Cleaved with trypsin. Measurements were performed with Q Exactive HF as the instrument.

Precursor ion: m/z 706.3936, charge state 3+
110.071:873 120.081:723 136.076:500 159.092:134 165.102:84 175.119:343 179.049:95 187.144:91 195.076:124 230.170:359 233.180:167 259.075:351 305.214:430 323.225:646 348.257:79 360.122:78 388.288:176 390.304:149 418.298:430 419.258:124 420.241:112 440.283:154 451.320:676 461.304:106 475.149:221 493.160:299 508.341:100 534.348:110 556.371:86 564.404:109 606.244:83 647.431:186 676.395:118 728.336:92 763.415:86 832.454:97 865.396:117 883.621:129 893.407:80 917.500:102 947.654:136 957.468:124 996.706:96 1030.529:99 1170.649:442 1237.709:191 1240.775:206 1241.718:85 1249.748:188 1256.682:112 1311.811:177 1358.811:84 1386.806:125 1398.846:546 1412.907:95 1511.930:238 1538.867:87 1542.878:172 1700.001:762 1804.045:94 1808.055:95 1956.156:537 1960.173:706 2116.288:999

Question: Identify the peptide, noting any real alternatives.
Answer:
#1 [Acetyl]-SM[Oxidation]TDLLSAEDIK[TMTpro]K[TMTpro] | very strong, 99%

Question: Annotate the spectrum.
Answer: 451.320: y(1), 883.621: y(2), 996.706: y(3), 556.371: y(4)^2+, 1240.775: y(5), 1311.811: y(6), 1398.846: y(7), 1511.930: y(8), 493.160: b(4), 606.244: b(5), 259.075: b(2)-H2O, 360.122: b(3)-H2O, 475.149: b(4)-H2O, 305.214: intact tag